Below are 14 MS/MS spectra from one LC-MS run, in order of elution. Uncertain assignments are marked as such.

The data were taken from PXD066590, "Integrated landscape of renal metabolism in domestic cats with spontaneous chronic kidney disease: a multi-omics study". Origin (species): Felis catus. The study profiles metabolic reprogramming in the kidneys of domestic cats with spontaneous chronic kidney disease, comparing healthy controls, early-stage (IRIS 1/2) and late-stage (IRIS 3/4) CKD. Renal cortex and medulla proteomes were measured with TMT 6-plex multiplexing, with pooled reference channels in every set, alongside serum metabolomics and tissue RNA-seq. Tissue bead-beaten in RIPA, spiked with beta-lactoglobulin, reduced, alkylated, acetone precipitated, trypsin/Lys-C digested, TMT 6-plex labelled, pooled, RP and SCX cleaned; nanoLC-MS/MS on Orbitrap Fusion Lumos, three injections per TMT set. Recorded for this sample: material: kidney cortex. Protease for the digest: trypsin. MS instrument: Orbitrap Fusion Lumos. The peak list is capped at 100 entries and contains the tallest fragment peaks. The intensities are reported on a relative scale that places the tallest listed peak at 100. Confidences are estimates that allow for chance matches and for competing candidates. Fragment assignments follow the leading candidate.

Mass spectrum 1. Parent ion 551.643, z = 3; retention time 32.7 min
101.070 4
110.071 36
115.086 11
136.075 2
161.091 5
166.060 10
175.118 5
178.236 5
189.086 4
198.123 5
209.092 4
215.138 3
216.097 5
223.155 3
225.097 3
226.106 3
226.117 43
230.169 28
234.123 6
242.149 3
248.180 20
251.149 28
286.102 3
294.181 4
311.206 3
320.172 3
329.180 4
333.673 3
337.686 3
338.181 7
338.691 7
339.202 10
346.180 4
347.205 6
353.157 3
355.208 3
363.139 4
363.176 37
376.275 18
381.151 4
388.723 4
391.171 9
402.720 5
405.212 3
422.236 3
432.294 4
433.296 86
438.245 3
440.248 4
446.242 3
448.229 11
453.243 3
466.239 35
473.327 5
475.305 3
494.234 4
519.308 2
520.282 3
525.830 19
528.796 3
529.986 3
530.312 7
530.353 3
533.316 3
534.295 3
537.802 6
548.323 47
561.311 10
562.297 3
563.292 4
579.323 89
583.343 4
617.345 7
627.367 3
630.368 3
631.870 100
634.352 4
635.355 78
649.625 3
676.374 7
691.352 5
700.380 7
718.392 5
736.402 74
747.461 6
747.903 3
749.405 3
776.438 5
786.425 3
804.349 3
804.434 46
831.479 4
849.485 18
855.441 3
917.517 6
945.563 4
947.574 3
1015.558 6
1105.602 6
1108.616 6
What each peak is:
376.275 → y1
433.296 → y2
548.323 → y3
635.355 → y4
736.402 → y5
849.485 → y6
537.802 → y8 2+
251.149 → b2
338.181 → b3
466.239 → b4
579.323 → b5
676.374 → b6
338.691 → b6 2+
804.434 → b7
402.720 → b7 2+
917.517 → b8
1105.602 → b10
530.312 → y3-H2O
617.345 → y4-H2O
718.392 → y5-H2O
831.479 → y6-H2O
528.796 → y8-H2O 2+
320.172 → b3-H2O
448.229 → b4-H2O
561.311 → b5-H2O
562.297 → b5-NH3
786.425 → b7-H2O
223.155 → a2
438.245 → a4
776.438 → a7
161.091 → internal-TS-CO
189.086 → internal-TS
198.123 → internal-PQ-CO
215.138 → internal-IT
216.097 → internal-SQ
225.097 → internal-HS
226.117 → internal-PQ
242.149 → internal-QI
329.180 → internal-SQI
339.202 → internal-QIP
353.157 → internal-HSQ
440.248 → internal-PQIT
101.070 → immonium Q
110.071 → immonium H
230.169 → intact tag
Sequence: IHSQIPQITSDGK[+229.1629] (high, 99%)

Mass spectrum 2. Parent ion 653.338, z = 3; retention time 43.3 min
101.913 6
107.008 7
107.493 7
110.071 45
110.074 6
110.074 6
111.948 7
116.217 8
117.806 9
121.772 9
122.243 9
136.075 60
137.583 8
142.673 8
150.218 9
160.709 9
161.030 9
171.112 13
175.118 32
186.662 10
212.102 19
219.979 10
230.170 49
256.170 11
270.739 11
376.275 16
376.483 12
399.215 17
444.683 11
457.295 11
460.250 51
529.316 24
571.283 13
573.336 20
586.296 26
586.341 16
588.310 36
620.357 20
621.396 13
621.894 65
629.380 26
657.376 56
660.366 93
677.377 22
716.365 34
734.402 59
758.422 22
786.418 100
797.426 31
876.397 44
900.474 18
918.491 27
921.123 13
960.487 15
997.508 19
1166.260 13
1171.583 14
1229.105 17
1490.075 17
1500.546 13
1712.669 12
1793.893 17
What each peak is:
175.118 → y1
460.250 → y4
573.336 → y5
660.366 → y6
797.426 → y7
399.215 → y7 2+
960.487 → y8
1171.583 → y10
586.296 → y10 2+
529.316 → b3
586.341 → b4
657.376 → b5
786.418 → b6
997.508 → b8
629.380 → a5
758.422 → a6
212.102 → internal-PN
110.071 → immonium H
136.075 → immonium Y
230.170 → intact tag
Sequence: [+229.1629]-ALN[+0.9840]GAEPNYHSLPSTR as its M+1 isotope (medium, 75%)

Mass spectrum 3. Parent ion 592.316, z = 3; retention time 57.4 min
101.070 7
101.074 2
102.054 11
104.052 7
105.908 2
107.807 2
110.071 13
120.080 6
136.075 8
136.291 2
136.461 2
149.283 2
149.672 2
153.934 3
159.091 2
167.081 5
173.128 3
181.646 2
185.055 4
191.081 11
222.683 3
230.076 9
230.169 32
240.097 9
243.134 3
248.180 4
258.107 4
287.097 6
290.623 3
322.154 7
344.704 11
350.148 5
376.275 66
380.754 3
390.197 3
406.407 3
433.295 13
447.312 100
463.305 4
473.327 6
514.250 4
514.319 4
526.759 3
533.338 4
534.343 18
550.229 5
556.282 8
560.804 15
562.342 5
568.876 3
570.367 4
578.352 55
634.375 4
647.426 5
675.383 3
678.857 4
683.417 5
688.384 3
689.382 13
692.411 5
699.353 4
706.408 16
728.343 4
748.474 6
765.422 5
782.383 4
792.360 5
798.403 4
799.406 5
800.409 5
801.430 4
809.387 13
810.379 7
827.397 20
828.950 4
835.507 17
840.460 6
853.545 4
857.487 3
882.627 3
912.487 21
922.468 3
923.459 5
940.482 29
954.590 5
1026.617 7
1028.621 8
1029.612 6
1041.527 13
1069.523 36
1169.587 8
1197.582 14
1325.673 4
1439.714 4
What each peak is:
376.275 → y1
447.312 → y2
578.352 → y3
706.408 → y4
688.384 → y10 2+
230.076 → b2
287.097 → b3
556.282 → b5
827.397 → b8
940.482 → b9
1069.523 → b10
1197.582 → b11
689.382 → y4-NH3
809.387 → b8-H2O
810.379 → b8-NH3
922.468 → b9-H2O
923.459 → b9-NH3
799.406 → a8
912.487 → a9
1041.527 → a10
1169.587 → a11
240.097 → internal-EQ-H2O
243.134 → internal-LE
258.107 → internal-EQ
514.250 → internal-PSSLE
101.070 → immonium Q
102.054 → immonium E
104.052 → immonium M
230.169 → intact tag
Sequence: DNGIRPSSLEQMAK[+229.1629] (high, 99%)

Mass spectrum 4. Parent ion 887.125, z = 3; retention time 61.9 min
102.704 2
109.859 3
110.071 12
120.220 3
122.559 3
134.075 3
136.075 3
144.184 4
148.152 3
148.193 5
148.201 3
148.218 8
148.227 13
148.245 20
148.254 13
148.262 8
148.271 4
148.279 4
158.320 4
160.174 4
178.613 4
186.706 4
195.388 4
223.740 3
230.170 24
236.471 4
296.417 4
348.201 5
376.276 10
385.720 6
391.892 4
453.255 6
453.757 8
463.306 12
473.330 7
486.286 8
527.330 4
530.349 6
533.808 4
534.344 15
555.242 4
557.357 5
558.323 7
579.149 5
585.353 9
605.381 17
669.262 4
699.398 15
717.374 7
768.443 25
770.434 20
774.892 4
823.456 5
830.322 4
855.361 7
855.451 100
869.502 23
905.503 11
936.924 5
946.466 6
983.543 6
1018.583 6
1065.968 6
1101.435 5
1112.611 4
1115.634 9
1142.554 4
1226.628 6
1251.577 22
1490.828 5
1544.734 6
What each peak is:
376.276 → y1
463.306 → y2
534.344 → y3
605.381 → y4
768.443 → y5
905.503 → y6
453.255 → y6 2+
1018.583 → y7
1115.634 → y8
558.323 → y8 2+
717.374 → y11 2+
774.892 → y12 2+
486.286 → b3
585.353 → b4
699.398 → b5
770.434 → b6
869.502 → b7
983.543 → b8
1226.628 → b10
1544.734 → b13
946.466 → b16 2+
1142.554 → b20 2+
557.357 → a4
348.201 → internal-PLH
110.071 → immonium H
136.075 → immonium Y
230.170 → intact tag
Sequence: [+229.1629]-GAQVNAVNQN[+0.9840]GC[+57.0215]TPLHYAASK[+229.1629] (high, 98%)

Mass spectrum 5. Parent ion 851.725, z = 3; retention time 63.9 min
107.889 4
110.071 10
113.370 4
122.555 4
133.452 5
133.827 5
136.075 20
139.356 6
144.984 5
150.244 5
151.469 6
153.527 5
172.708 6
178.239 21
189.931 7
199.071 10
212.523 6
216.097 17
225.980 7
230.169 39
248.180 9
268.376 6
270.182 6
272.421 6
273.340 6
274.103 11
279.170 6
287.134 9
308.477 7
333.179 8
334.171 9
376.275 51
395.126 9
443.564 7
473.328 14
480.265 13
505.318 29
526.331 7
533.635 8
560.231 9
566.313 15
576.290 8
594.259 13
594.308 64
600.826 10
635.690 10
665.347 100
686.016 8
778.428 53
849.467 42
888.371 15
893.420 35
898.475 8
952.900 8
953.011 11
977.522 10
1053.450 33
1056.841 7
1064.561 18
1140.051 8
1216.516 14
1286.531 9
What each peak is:
376.275 → y1
505.318 → y2
665.347 → y3
333.179 → y3 2+
778.428 → y4
849.467 → y5
977.522 → y6
1064.561 → y7
480.265 → b2
594.308 → b3
893.420 → b6
1053.450 → b7
1216.516 → b8
566.313 → a3
216.097 → internal-SQ
274.103 → internal-SGE
287.134 → internal-SQA
136.075 → immonium Y
230.169 → intact tag
Sequence: [+229.1629]-YSNPSN[+0.9840]C[+57.0215]YSGESQAIC[+57.0215]EK[+229.1629] (high, 98%)

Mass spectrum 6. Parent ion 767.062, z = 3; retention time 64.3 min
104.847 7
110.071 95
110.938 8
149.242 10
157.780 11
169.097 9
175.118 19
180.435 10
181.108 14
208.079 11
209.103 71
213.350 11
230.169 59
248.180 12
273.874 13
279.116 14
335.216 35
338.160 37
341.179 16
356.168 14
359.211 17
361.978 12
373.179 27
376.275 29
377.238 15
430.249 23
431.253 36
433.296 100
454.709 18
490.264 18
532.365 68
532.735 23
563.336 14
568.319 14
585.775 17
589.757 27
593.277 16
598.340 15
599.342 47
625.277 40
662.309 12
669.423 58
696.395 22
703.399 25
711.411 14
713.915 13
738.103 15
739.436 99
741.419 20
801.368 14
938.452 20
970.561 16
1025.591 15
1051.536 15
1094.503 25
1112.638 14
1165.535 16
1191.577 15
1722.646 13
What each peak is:
376.275 → y1
433.296 → y2
532.365 → y3
669.423 → y4
335.216 → y4 2+
1025.591 → y8
209.103 → b2
356.168 → b3
801.368 → b8
338.160 → b3-H2O
181.108 → a2
110.071 → immonium H
230.169 → intact tag
Sequence: HAFMGVASVESASGEAVHVGK[+229.1629] (fairly high, 90%)

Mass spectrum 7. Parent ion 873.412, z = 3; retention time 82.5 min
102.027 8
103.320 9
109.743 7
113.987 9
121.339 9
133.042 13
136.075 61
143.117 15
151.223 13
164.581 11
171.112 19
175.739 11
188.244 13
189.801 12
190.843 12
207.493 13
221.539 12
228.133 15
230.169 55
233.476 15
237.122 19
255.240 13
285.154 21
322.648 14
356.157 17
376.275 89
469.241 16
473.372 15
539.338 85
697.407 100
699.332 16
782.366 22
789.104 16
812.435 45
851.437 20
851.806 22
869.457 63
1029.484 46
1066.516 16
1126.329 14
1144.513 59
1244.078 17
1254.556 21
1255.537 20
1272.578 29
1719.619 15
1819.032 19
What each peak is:
376.275 → y1
539.338 → y2
697.407 → y4
812.435 → y5
869.457 → y6
1029.484 → y7
1144.513 → y8
1272.578 → y9
171.112 → b2
285.154 → b3
469.241 → b5
851.437 → y6-H2O
1254.556 → y9-H2O
1255.537 → y9-NH3
1066.516 → b11-H2O
143.117 → a2
228.133 → internal-NL
356.157 → internal-NPSG
133.042 → immonium C(cam)
136.075 → immonium Y
230.169 → intact tag
Sequence: VANPSGNLTETYVQDC[+57.0215]GDGTYK[+229.1629] (high, 99%)

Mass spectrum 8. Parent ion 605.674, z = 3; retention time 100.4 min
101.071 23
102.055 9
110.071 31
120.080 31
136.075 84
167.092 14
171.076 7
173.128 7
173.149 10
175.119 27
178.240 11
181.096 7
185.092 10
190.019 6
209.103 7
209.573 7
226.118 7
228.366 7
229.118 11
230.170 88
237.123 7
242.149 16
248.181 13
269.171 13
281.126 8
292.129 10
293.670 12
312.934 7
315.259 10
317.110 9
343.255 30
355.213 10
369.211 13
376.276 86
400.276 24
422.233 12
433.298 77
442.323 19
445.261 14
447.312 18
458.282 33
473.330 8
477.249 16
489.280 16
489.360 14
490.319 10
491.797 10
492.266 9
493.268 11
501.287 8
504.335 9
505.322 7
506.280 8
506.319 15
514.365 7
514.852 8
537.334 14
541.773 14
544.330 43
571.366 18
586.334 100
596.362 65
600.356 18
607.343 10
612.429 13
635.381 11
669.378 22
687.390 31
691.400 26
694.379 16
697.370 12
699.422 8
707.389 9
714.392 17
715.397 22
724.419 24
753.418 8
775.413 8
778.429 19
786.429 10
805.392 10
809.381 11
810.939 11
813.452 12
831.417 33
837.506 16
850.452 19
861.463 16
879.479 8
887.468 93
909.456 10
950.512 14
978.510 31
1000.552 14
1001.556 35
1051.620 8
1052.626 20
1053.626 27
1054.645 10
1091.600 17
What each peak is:
376.276 → y1
433.298 → y2
596.362 → y3
724.419 → y4
837.506 → y5
343.255 → b1
458.282 → b2
687.390 → b4
850.452 → b5
978.510 → b6
1091.600 → b7
707.389 → y4-NH3
669.378 → b4-H2O
315.259 → a1
950.512 → a6
101.071 → immonium Q
136.075 → immonium Y
230.170 → intact tag
Sequence: [+229.1629]-IN[+0.9840]QTYQLQYGK[+229.1629] (high, 99%)

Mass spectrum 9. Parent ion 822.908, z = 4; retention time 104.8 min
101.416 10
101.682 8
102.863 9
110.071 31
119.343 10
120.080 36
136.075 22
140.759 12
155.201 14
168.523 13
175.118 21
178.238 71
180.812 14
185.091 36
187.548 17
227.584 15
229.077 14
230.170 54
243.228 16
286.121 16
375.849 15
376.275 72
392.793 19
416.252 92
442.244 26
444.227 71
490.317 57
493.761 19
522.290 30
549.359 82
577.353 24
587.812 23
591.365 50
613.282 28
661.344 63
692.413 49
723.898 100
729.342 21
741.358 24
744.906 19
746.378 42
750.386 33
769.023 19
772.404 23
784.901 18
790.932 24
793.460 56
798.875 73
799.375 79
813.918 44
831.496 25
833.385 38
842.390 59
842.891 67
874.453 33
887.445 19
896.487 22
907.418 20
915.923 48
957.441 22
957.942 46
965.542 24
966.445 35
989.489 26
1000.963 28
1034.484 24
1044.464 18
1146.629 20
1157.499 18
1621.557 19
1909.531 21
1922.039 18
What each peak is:
376.275 → y1
490.317 → y2
591.365 → y3
692.413 → y4
793.460 → y5
965.542 → y7
831.496 → b3
416.252 → b3 2+
522.290 → b5 2+
587.812 → b6 2+
661.344 → b7 2+
741.358 → b8 2+
798.875 → b9 2+
842.390 → b10 2+
915.923 → b11 2+
966.445 → b12 2+
833.385 → b10-H2O 2+
907.418 → b11-NH3 2+
957.441 → b12-H2O 2+
957.942 → b12-NH3 2+
1000.963 → b13-H2O 2+
120.080 → immonium F
230.170 → intact tag
799.375 → b9 2+ 13C
842.891 → b10 2+ 13C
Sequence: [+229.1629]-EK[+229.1629]DPDMFC[+57.0215]DSFTSTTTTATTTNK[+229.1629] as its M+2 isotope (high, 98%)

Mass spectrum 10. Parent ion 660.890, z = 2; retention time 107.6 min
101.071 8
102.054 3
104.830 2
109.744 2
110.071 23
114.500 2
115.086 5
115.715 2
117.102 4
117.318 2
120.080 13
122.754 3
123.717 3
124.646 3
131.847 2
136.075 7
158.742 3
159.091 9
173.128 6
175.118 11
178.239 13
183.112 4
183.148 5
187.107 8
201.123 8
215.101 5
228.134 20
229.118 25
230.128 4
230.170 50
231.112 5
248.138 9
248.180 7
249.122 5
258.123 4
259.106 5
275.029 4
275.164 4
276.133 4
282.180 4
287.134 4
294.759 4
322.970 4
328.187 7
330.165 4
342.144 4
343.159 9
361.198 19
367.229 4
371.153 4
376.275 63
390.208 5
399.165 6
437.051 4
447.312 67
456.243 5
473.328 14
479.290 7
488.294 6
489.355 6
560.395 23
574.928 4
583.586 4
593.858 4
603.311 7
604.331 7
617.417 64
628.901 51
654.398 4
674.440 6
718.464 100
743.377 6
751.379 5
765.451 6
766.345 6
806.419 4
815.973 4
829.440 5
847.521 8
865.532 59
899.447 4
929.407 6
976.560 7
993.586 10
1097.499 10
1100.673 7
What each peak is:
376.275 → y1
447.312 → y2
560.395 → y3
617.417 → y4
718.464 → y5
865.532 → y6
993.586 → y7
229.118 → b2
328.187 → b3
456.243 → b4
603.311 → b5
847.521 → y6-H2O
976.560 → y7-NH3
488.294 → y7-H2O 2+
743.377 → b7-H2O
201.123 → a2
187.107 → internal-DV-CO
215.101 → internal-DV
228.134 → internal-VQ
231.112 → internal-FT-H2O
248.138 → internal-QF-CO
249.122 → internal-FT
276.133 → internal-QF
343.159 → internal-DVQ
101.071 → immonium Q
120.080 → immonium F
230.170 → intact tag
Sequence: LDVQFTGLAK[+229.1629] (high, 99%)

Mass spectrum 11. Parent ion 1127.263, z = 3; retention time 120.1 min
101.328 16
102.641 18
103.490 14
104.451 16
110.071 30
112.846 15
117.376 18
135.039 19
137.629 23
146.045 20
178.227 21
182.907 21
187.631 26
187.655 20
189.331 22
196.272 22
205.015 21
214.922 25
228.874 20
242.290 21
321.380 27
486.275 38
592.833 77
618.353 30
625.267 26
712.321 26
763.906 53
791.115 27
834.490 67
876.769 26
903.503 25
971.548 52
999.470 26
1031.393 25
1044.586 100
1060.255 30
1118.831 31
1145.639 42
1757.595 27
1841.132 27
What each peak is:
1044.586 → y7
1145.639 → y8
834.490 → b5
971.548 → b6
486.275 → b6 2+
592.833 → b8 2+
763.906 → b12-H2O 2+
110.071 → immonium H
Sequence: [+229.1629]-IVQTYHVNMAGTNPYTTITPQEINSK[+229.1629] as its M+1 isotope (low, 60%)

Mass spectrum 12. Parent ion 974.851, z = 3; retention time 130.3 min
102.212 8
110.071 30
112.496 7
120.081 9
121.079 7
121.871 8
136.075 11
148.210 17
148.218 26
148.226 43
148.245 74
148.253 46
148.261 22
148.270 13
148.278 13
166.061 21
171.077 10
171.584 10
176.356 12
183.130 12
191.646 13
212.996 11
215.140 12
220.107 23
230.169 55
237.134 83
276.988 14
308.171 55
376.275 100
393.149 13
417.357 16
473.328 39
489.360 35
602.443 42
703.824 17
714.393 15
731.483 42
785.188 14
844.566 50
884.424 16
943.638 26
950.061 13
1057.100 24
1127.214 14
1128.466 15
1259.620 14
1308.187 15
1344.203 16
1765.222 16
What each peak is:
376.275 → y1
489.360 → y2
602.443 → y3
731.483 → y4
844.566 → y5
943.638 → y6
1057.100 → y16 2+
1308.187 → y20 2+
237.134 → b2
308.171 → b3
703.824 → b12 2+
110.071 → immonium H
230.169 → intact tag
Sequence: VHAVQC[+57.0215]DVRDPEMVQNTVLELIK[+229.1629] (fairly high, 90%)

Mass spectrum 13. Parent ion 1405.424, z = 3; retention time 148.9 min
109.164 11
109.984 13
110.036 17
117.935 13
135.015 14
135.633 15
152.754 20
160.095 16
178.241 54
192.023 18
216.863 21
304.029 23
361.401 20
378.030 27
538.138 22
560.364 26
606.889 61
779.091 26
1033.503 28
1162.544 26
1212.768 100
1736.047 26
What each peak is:
560.364 → y3
1212.768 → y7
606.889 → y7 2+
1033.503 → b7
1162.544 → b8
Sequence: [+229.1629]-EEGPYEVEVTYDGVPVPGSPFPLEALPPTK[+229.1629]PSK[+229.1629] as its M+1 isotope (low, 60%)

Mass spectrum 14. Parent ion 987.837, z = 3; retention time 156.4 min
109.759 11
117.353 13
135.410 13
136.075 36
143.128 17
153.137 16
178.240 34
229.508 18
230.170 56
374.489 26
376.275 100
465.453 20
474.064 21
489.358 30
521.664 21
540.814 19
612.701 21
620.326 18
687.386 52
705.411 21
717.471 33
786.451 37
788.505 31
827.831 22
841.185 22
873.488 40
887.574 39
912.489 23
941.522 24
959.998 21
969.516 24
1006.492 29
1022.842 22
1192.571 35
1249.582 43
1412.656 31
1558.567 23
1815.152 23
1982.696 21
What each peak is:
376.275 → y1
489.358 → y2
717.471 → y4
788.505 → y5
887.574 → y6
705.411 → b5
1006.492 → b8
1192.571 → b10
1249.582 → b11
1412.656 → b12
136.075 → immonium Y
230.170 → intact tag
Sequence: [+229.1629]-LASGFGEDADGYC[+57.0215]DTITAVAEVIK[+229.1629] as its M+1 isotope (fairly high, 90%)